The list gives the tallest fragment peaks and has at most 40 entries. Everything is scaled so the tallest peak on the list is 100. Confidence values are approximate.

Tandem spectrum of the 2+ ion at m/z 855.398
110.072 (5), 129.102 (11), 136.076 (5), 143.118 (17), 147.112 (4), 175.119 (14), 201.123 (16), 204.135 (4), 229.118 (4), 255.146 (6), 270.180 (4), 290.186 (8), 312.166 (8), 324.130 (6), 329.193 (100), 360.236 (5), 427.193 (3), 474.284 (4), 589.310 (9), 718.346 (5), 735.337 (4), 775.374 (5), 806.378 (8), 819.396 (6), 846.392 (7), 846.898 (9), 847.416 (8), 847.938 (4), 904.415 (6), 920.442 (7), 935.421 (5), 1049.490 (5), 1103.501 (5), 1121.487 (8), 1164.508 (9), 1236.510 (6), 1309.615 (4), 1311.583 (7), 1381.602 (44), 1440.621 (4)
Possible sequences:
* (cam)-IFRDGEEAGAYDGPR, leaning
Observed mass: 1708.781 Da
Marked peaks: immonium Y (136.076); a1 (143.118); y1 (175.119); y2-NH3 (255.146); a2 (290.186); y3-NH3 (312.166); y3 (329.193); y4-NH3 (427.193); b3 (474.284); b4 (589.310); y7 (735.337); b6 (775.374); y8 (806.378); parent-H2O^2 (846.392); parent-H2O^2 M+1 (846.898); b7 (904.415); y9 (935.421); y11 (1121.487); y12 (1236.510); b12 (1381.602)

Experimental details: The biological source of the sample is Equus caballus. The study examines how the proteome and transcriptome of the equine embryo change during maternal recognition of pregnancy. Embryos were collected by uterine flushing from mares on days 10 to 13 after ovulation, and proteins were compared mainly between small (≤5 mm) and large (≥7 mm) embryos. The digestion used trypsin. Data were collected with HCD fragmentation on Q Exactive HF.